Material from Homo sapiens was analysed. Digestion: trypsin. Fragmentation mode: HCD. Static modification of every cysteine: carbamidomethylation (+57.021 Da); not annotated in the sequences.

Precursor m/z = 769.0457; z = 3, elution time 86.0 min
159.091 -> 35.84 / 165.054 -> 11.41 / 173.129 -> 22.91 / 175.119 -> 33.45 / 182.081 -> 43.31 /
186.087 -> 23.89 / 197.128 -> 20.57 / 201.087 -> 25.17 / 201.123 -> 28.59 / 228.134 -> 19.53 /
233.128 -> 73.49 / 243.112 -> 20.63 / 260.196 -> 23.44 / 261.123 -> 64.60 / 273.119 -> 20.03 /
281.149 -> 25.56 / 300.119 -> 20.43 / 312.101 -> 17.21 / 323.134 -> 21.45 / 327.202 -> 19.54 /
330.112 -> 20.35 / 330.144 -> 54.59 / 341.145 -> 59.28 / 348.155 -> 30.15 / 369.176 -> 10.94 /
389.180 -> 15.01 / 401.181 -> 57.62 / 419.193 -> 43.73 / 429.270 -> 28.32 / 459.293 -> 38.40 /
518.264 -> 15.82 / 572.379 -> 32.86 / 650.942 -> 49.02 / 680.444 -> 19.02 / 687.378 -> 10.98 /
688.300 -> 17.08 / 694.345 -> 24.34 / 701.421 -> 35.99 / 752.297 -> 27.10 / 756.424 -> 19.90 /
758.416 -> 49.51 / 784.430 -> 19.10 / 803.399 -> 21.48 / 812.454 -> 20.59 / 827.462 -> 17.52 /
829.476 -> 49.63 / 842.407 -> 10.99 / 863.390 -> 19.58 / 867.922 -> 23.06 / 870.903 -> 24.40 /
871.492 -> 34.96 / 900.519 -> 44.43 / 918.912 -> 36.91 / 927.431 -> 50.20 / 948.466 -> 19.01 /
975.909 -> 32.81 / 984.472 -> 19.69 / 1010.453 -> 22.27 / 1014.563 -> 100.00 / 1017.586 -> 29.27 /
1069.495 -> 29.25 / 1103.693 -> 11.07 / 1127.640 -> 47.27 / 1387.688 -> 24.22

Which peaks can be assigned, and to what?
260.196  y2
459.293  y5
572.379  y6
701.421  y7
829.476  y8
900.519  y9
1014.563  y10
1127.640  y11
261.123  b2
348.155  b3
419.193  b4
518.264  b5
812.454  y8-NH3
243.112  b2-H2O
330.144  b3-H2O
401.181  b4-H2O
233.128  a2
273.119  internal NGT

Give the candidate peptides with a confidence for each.
[Acetyl]-AFSAVDTDGNGTINAQELGAALK
Confidence in the match: near certain

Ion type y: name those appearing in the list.
y2, y5, y6, y7, y8, y9, y10 and y11.